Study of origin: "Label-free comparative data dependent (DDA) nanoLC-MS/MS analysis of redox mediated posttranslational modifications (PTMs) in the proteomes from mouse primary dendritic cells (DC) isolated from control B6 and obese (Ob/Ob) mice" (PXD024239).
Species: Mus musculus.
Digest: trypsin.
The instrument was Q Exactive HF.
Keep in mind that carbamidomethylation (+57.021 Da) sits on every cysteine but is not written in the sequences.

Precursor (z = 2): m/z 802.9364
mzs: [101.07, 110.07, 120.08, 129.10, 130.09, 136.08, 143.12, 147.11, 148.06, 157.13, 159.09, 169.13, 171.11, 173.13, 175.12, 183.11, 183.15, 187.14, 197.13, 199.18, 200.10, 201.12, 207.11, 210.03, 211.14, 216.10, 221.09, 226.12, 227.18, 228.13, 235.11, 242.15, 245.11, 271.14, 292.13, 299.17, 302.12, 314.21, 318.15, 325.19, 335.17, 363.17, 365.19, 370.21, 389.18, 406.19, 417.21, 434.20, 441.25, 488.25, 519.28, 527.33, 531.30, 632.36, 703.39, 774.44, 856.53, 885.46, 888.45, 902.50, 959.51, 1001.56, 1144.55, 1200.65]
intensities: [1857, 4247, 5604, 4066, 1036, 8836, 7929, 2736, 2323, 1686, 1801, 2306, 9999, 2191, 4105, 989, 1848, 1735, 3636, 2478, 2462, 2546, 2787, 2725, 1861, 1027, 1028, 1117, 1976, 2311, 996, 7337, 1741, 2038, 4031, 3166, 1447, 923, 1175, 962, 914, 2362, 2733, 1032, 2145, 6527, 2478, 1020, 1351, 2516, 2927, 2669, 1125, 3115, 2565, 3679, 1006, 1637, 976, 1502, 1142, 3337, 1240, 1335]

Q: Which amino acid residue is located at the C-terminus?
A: K, that is, lysine.

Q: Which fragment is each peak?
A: 101.07 [imm(Q)]; 129.10 [y(1)-H2O+]; 130.09 [y(1)-NH3+]; 136.08 [imm(Y)]; 143.12 [a(2)+]; 147.11 [y(1)+]; 171.11 [b(2)+]; 200.10 [int. GAA]; 242.15 [b(3)+]; 245.11 [y(2)-NH3+]; 271.14 [int. QAA]; 292.13 [int. AYG]; 299.17 [int. AVQ]; 314.21 [int. ILS]; 363.17 [int. AYGA]; 370.21 [int. AAVQ]; 406.19 [y(4)+]; 519.28 [y(5)+]; 632.36 [y(6)+]; 774.44 [y(8)+]; 902.50 [y(9)+]; 1001.56 [y(10)+]; 1200.65 [y(13)+]

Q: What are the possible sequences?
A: AVAYGAAVQAAILSGDK
Est. probability: 99%

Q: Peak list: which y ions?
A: y1, y4, y5, y6, y8, y9, y10 and y13.

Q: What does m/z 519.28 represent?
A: m/z 519.28 is assigned as y(5)+, that is, the last 5 residues (LSGDK), charge 1+.

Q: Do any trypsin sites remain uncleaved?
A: Count: 0.